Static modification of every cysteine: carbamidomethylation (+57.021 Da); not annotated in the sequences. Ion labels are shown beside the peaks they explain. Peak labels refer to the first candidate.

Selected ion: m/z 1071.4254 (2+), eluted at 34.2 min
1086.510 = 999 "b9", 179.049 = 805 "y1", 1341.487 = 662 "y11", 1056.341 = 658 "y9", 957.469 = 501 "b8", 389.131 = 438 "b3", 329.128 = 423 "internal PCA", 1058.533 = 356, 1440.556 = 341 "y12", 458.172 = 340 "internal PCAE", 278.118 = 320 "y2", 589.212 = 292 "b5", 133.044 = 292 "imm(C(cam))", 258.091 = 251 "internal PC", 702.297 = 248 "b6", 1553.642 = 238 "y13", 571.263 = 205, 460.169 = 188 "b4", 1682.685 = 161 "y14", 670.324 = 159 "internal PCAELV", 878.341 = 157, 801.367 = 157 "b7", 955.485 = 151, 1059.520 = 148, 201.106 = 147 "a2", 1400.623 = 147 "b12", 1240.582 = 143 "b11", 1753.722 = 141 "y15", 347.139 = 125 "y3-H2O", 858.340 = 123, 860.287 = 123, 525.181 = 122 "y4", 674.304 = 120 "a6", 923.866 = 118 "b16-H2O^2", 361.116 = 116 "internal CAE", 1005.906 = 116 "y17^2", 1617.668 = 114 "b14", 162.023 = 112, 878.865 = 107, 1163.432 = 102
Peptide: MPCAELVREPGCGCCSVC
Confidence: very high, 99%
Monoisotopic mass: 2140.8291 Da; Explained intensity: 85%; Source protein: Insulin-like growth factor-binding protein 2 (IGFBP2, P18065); Species: Homo sapiens; Measured neutral mass: 2140.836 Da

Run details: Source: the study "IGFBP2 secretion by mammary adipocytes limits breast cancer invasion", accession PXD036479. The specimen is from Homo sapiens. Sample conditions: material: conditioned medium; extract: GFP-trap immunoprecipitation after DTBP cross-linking. Digestion was done with trypsin. Setup: Q Exactive HF, HCD.